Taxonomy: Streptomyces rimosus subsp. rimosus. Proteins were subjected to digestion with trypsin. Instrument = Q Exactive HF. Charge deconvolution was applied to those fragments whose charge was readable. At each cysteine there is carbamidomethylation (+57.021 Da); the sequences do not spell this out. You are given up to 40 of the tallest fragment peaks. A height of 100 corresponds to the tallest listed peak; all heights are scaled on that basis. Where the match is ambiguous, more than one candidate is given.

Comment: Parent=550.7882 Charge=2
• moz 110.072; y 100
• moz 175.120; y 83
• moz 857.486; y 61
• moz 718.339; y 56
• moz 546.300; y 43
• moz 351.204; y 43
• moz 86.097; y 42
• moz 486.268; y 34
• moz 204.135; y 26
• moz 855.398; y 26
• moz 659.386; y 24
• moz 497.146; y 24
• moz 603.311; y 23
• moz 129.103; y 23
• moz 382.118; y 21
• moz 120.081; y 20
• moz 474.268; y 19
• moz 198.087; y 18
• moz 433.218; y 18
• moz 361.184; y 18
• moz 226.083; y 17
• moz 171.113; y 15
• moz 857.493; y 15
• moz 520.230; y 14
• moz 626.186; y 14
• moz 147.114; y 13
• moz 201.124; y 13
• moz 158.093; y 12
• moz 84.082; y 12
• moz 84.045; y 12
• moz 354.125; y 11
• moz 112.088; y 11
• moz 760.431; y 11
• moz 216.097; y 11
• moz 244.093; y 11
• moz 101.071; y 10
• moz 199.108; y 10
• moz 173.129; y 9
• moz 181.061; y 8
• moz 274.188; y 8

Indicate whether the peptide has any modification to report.
Modifications to report: none.

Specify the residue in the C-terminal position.
Arginine, symbol R.

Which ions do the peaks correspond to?
imm Q-NH3 84.045; imm L/I 86.097; a1 101.071; imm R-NH3 112.088; y1-NH3 158.093; y1 175.120; a2 216.097; b2-H2O 226.083; b2 244.093; y4 433.218; y5 546.300; y6 659.386; y7 760.431; y8 857.486

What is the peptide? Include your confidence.
QDPTIINGSR
Confidence: high, 99%